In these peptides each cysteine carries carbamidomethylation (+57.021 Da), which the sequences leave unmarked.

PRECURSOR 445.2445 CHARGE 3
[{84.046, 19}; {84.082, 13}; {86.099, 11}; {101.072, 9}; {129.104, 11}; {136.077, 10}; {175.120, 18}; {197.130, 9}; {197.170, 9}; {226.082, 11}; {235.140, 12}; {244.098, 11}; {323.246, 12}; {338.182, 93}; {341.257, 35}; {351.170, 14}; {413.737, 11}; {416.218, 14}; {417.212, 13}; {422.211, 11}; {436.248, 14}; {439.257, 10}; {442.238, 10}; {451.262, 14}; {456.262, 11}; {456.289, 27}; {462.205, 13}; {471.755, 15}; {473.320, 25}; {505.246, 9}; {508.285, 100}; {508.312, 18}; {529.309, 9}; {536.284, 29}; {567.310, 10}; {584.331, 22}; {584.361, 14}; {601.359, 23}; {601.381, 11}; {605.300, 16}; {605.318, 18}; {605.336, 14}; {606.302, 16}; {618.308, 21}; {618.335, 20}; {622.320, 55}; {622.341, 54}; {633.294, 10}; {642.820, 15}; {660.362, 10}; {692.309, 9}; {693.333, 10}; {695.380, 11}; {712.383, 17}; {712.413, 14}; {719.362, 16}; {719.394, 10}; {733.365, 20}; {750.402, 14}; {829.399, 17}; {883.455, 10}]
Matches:
  KVIDQQNGLYR | 99%
PTMs: none; Formula: C58H96N18O18; Monoisotopic mass: 1332.7150 Da; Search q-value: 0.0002; Source protein: Replication protein A 70 kDa DNA-binding subunit (RPA1, P27694); Residues: 489-499; Protein's organism: Homo sapiens; Order taken from the database: K1-I3
Interpreted peaks: {"y1 +R": 175.120, "y2 +Y": 338.182, "y3 +L": 451.262, "y4 +G": 508.285, "y5 +N": 622.341, "y6 +Q": 750.402, "b3 +KVI": 341.257, "b4 +D": 456.289, "b5 +Q": 584.331, "b6 +Q": 712.413, "b8 +NG": 883.455, "b8(2+)": 442.238, "y5-NH3": 605.300, "y6-NH3": 733.365, "b3-H2O": 323.246, "b4-NH3": 439.257, "b5-NH3": 567.310, "b6-NH3": 695.380, "immonium Q-NH3": 84.046, "immonium K-NH3": 84.082, "immonium L/I": 86.099, "immonium Q": 101.072, "immonium Y": 136.077}

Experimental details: The sample is from Homo sapiens. Sample details: strain: 414C2 induced pluripotent stem cell line; material: cells. Proteins were cut into peptides with trypsin. Spectra were acquired on TripleTOF 5600.